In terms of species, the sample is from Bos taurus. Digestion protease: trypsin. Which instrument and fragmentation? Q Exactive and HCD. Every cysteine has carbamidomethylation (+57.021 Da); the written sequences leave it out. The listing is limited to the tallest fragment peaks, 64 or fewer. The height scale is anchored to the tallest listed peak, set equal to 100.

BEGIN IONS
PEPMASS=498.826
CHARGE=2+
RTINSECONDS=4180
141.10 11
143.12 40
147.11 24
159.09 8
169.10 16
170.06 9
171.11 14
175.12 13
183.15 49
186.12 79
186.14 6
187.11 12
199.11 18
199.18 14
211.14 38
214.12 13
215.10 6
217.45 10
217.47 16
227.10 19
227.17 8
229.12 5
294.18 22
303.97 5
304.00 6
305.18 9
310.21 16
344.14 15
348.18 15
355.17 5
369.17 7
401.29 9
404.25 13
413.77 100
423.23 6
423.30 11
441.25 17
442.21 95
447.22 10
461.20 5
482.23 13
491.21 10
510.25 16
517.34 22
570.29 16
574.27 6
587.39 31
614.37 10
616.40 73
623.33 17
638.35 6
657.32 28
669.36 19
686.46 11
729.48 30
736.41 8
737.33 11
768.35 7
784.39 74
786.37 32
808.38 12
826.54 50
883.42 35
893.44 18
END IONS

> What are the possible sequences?
1. AVPLVLVGTK | 99%

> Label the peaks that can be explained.
y1 147.11, y3 305.18, y4 404.25, y5 517.34, y6 616.40, y7 729.48, y8 826.54, y8++ 413.77, b2 171.11, a2 143.12, int. VPL 310.21, int. PLVL 423.30
Probable co-eluting peptide: NVDVEFFK/2 at m/z 499.25, with b2 214.12, y2 294.18, y3 441.25, y4 570.29, y5 669.36, y6 784.39